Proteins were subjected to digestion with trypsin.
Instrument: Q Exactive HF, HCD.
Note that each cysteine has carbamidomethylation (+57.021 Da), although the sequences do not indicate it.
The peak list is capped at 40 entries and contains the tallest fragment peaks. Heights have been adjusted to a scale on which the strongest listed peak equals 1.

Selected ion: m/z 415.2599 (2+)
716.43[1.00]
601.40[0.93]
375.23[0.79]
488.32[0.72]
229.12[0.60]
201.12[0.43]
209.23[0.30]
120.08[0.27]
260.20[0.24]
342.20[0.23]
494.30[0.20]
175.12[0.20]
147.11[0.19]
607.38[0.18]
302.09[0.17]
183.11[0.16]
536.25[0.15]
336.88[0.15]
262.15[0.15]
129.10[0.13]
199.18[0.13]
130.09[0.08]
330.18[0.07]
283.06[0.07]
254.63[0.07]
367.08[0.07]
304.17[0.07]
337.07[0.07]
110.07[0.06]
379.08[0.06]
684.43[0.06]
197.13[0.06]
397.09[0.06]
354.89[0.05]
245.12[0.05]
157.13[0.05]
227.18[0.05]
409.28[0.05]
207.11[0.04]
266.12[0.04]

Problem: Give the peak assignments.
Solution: 175.12 = y1 +R | 262.15 = y2 +S | 375.23 = y3 +I | 488.32 = y4 +I | 601.40 = y5 +L | 716.43 = y6 +D | 229.12 = b2 +ID | 342.20 = b3 +L | 245.12 = y2-NH3 | 201.12 = a2 | 199.18 = int LI-CO | 227.18 = int LI

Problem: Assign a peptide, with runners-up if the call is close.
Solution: IDLIISR 99%